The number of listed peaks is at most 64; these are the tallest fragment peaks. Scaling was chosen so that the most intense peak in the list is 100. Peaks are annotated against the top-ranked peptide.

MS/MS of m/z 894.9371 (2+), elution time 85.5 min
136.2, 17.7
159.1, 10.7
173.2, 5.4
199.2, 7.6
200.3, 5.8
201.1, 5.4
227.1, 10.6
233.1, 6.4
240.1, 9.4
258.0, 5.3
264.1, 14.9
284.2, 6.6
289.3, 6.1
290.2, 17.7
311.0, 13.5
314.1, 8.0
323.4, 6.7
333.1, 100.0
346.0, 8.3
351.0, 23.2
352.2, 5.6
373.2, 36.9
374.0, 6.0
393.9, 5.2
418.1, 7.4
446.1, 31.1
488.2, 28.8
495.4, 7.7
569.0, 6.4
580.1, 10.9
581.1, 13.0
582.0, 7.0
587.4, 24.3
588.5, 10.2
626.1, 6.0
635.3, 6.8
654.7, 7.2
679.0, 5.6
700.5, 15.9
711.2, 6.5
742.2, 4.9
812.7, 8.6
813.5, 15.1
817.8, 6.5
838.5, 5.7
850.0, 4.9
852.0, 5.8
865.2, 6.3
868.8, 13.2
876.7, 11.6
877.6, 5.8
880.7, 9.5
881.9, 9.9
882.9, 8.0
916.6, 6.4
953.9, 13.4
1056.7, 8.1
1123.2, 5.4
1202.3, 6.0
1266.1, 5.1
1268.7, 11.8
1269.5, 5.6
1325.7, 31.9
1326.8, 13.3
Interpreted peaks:
373.2	y3+
488.2	y4+
587.4	y5+
700.5	y6+
813.5	y7+
1056.7	y9+
1268.7	y11+
1325.7	y12+
264.1	b2+
351.0	b3+
258.0	y2-H2O+
333.1	b3-H2O+
446.1	b4-H2O+
136.2	imm Y
352.2	b3+ isotope
588.5	y5+ isotope
1269.5	y11+ isotope
1326.8	y12+ isotope
Potential peptides:
#1 [+43.0058]-GYSIGPDDQLIVDPEK - 0.85
#2 something unlisted - 0.15
Modified residues: carbamylation on the N-terminus; Elemental formula: C78H121N19O29; Theoretical neutral mass: 1787.8578 Da; Bond coverage: 10 of 15; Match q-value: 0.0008; Order taken from the database: G1-Y2, P6-D7, D8-Q9, P14-K16

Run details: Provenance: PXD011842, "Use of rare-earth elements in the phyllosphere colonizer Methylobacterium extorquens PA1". Organism of origin: Methylorubrum extorquens PA1. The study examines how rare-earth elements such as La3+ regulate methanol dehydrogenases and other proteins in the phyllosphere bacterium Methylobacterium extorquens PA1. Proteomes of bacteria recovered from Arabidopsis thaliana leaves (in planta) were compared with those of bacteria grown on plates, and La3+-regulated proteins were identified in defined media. Conditions of this sample: strain: PA1; material: bacterial cells; setting: in planta (Arabidopsis thaliana phyllosphere). Proteins were digested with trypsin. Instrument: Orbitrap Fusion, HCD. MS2 resolution: low (0.5 m/z tolerance).